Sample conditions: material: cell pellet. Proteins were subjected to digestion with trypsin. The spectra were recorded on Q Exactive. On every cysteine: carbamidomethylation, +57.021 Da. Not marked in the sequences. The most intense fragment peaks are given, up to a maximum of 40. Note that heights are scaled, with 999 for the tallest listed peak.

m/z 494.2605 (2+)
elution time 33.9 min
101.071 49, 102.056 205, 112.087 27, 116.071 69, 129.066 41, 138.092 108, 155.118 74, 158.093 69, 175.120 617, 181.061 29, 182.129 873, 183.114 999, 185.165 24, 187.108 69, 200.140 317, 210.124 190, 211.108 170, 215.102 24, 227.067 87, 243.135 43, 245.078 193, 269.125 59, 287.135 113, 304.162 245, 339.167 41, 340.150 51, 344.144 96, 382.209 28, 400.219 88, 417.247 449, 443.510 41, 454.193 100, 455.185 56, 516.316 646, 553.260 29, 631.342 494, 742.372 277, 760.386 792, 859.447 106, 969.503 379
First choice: QVEDVLER
Probability correct: 99%
Competing matches: none in contention
Calculated mass: 986.5033 Da
Share of listed intensity explained: 67%
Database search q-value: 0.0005
Source protein: Trigger factor (tig, A0AA87TGH7)
Position in protein: 287-294
Neutral mass: 986.506 Da
Order not shown by the fragments: none
Annotation: 101.071 (a1), 102.056 (E immonium), 112.087 (R-NH3 immonium), 158.093 (y1-NH3), 175.120 (y1), 187.108 (int. DV-CO), 200.140 (a2), 210.124 (b2-H2O), 211.108 (b2-NH3), 215.102 (int. DV), 227.067 (int. ED-H2O), 243.135 (int. LE), 245.078 (int. ED), 287.135 (y2-NH3), 304.162 (y2), 339.167 (b3-H2O), 340.150 (b3-NH3), 344.144 (int. VED), 400.219 (y3-NH3), 417.247 (y3), 454.193 (b4-H2O), 516.316 (y4), 553.260 (b5-H2O), 631.342 (y5), 742.372 (y6-H2O), 760.386 (y6), 859.447 (y7)